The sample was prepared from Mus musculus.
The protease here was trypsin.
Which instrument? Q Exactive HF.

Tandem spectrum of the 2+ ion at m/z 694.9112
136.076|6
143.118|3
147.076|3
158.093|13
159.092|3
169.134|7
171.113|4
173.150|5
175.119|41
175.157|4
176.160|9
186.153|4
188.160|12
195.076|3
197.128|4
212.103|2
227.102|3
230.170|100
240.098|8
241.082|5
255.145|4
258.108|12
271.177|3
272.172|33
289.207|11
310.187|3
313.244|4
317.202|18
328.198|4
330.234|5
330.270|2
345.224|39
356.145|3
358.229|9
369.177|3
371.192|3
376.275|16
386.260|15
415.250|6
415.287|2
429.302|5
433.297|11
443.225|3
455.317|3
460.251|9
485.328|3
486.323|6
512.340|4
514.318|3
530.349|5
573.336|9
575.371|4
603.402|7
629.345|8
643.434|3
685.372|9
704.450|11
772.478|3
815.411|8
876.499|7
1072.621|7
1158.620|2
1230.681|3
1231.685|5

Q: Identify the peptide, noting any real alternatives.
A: (tmt)-SPVGDTGLGK(tmt) (near certain, 99%)

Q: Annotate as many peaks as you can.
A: 376.28 y1, 433.30 y2, 603.40 y4, 704.45 y5, 876.50 y7, 1072.62 y9, 317.20 b1, 685.37 b5, 415.29 y2-H2O, 289.21 a1, 386.26 a2, 485.33 a3, 369.18 int. PVGD, 230.17 tag ion

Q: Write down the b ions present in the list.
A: b1 and b5.

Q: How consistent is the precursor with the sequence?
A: Compared with the calculated m/z (694.9111), the error amounts to +0.1 ppm.